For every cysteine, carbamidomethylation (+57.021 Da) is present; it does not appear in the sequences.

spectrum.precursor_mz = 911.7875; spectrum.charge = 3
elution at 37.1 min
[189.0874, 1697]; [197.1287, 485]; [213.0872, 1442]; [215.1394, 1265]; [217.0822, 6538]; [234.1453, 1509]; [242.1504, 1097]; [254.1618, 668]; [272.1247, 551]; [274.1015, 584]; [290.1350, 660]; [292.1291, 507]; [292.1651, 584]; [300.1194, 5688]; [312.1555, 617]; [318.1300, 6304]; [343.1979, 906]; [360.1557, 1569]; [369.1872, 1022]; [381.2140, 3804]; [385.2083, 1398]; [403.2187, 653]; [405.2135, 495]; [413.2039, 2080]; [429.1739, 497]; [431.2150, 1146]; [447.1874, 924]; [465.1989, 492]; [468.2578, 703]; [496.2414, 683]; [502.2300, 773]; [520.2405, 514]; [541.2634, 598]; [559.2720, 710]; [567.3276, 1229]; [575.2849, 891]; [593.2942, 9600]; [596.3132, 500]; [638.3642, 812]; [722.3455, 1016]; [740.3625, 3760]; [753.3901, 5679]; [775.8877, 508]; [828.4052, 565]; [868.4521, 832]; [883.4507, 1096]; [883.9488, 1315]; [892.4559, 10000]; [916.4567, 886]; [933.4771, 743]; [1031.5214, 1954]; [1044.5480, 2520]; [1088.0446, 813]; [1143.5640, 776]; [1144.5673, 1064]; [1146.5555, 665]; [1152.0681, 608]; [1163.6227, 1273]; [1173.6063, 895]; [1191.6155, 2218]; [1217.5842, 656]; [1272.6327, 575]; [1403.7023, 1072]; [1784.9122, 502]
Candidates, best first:
1. TDTLQYLDPRDVVADYKFPDFSK, 99%
Modifications: none | Chemical formula: C125H185N29O40 | Calculated monoisotopic mass: 2732.3334 Da | Precursor mass error: +2.7 ppm | Explained intensity: 77% | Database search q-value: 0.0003 | Precursor neutral mass: 2732.341 Da
Marked peaks: 189.0874 a2, 197.1287 internal TL-H2O, 213.0872 internal DP, 215.1394 internal TL, 217.0822 b2, 234.1453 y2, 242.1504 internal LQ, 254.1618 internal PR, 290.1350 a3, 292.1291 internal QY, 292.1651 internal YK, 300.1194 b3-H2O, 318.1300 b3, 343.1979 internal TLQ, 360.1557 internal FPD, 369.1872 internal DPR, 381.2140 y3, 385.2083 internal DVVA, 403.2187 a4, 405.2135 internal LQY, 413.2039 b4-H2O, 431.2150 b4, 447.1874 internal PDFS, 468.2578 internal PRDV, 496.2414 y4, 520.2405 internal QYLD, 541.2634 b5-H2O, 559.2720 b5, 567.3276 internal PRDVV, 575.2849 y5-H2O, 593.2942 y5, 638.3642 internal PRDVVA, 740.3625 y6, 868.4521 y7, 883.4507 y15-H2O++, 883.9488 y15-NH3++, 892.4559 y15++, 1031.5214 y8, 1088.0446 y18++, 1143.5640 y19-NH3++, 1146.5555 y9, 1152.0681 y19++, 1217.5842 y10

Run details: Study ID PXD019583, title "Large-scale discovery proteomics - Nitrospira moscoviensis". The sample derives from Nitrospira moscoviensis. Experimental condition: strain: M-1; genome: NZ_CP011801.1; material: cells; medium: NOB mineral salts medium with nitrite; setting: membrane bioreactor, steady state; extract: membrane protein fraction (DDM solubilised). Protein digestion was performed with trypsin. Spectra from Q Exactive.